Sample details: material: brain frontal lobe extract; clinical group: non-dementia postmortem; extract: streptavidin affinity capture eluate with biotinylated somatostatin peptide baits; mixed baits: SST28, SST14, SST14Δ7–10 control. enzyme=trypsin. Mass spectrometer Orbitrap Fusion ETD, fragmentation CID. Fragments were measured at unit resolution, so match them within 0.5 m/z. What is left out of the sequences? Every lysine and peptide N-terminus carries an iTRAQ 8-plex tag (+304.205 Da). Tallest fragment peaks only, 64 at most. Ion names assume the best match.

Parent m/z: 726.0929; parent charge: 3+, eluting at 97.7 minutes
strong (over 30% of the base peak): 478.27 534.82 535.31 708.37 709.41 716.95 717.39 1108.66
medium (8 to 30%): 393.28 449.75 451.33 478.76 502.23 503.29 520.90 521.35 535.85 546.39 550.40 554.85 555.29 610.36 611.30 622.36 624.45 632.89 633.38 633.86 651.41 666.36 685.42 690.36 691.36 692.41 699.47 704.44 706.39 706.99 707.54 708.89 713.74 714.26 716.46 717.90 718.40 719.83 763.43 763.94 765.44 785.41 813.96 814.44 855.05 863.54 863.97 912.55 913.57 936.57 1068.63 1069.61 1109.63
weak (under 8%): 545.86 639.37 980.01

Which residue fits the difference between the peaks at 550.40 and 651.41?
The distance between the peaks is 101.01, which fits the residue mass of threonine (T), 101.05.

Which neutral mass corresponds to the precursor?
That works out to 2175.257 Da: (m/z − 1.00728) × 3.

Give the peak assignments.
451.33	y1 +K
550.40	y2 +V
651.41	y3 +T
765.44	y4 +N
912.55	y5 +F
1108.66	y7 +PV
554.85	y7 2+
785.41	b5
393.28	b5 2+
449.75	b6 2+ +L
478.27	b7 2+ +G
1068.63	b8 +L
534.82	b8 2+
632.89	b10 2+ +PV
706.39	b11 2+ +F
763.43	b12 2+ +N
813.96	b13 2+ +T
863.54	b14 2+ +V
545.86	y7-H2O 2+
913.57	y5 isotope
1069.61	b8 isotope
1109.63	y7 isotope

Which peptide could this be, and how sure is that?
1) GGQTHLGLPVFNTVK | 0.99